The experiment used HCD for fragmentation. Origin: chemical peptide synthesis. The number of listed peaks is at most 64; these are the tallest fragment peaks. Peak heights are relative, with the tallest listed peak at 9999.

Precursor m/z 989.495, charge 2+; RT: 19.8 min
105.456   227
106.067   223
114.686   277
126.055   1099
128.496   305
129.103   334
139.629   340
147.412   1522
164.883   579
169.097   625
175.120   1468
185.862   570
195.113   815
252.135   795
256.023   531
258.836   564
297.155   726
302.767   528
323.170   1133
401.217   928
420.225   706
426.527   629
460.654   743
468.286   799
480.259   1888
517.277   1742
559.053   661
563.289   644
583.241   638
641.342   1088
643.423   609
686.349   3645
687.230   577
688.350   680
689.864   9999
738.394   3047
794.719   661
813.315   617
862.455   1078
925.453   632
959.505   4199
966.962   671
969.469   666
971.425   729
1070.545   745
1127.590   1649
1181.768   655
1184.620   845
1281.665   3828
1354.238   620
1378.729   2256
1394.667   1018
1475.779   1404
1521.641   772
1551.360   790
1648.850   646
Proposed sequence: SSAEGAPPPGPAPPPATSHPR (prob. 90%)
Formula: C86H132N26O28 | Matched intensity: 55% | Backbone bonds with an ion: 8 of 20 | Observed mass: 1976.975 Da | Order not fixed by the main ion series: S1-A6, P11-A12, P14-P20
Explained peaks: y1+ (175.120) | y8+ (862.455) | y9+ (959.505) | y11+ (1127.590) | y12+ (1184.620) | y13+ (1281.665) | y13++ (641.342) | y14+ (1378.729) | y14++ (689.864) | y15+ (1475.779) | y15++ (738.394) | internal-AP (169.097) | internal-PP (195.113) | internal-PPG (252.135) | internal-GAPP (323.170) | internal-PPGPA (420.225) | internal-PPPGPA (517.277)